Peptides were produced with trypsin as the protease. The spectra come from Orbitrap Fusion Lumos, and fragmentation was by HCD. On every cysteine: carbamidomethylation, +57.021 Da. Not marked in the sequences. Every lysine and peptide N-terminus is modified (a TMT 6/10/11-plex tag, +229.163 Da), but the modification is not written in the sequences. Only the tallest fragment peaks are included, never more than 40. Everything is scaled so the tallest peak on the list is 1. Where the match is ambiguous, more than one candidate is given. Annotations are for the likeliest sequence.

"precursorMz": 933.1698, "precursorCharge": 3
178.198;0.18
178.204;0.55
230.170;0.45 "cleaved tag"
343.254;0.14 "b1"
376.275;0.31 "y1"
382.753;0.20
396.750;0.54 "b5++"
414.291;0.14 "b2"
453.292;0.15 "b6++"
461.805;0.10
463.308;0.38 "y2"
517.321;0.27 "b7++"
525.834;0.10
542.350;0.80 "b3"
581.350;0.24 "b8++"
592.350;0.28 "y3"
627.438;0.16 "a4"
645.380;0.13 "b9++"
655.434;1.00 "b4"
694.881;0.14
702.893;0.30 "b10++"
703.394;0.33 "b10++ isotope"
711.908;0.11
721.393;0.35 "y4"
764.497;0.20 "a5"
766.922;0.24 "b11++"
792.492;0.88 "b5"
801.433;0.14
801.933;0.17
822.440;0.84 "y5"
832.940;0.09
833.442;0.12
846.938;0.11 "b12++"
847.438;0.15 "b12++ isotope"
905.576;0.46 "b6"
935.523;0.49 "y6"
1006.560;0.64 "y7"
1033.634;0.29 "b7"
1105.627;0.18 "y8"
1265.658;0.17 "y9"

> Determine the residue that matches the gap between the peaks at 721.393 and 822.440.
Difference 101.047, in line with threonine (T) (residue mass 101.048).

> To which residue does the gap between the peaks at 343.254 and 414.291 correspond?
It works out to 71.037, which fits alanine (A) (residue mass 71.037).

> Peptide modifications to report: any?
No, there is none to report.

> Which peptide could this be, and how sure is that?
LAQIHIQQQDQCVAITEESK
Chance of being right: 0.99

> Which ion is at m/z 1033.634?
The ion observed at m/z 1033.634 is b7. It represents the first 7 residues (LAQIHIQ), charge 1+.

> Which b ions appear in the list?
b1, b2, b3, b4, b5, b6, b7, b8, b9, b10, b11 and b12.

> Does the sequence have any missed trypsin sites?
No missed sites.

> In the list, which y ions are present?
y1, y2, y3, y4, y5, y6, y7, y8 and y9.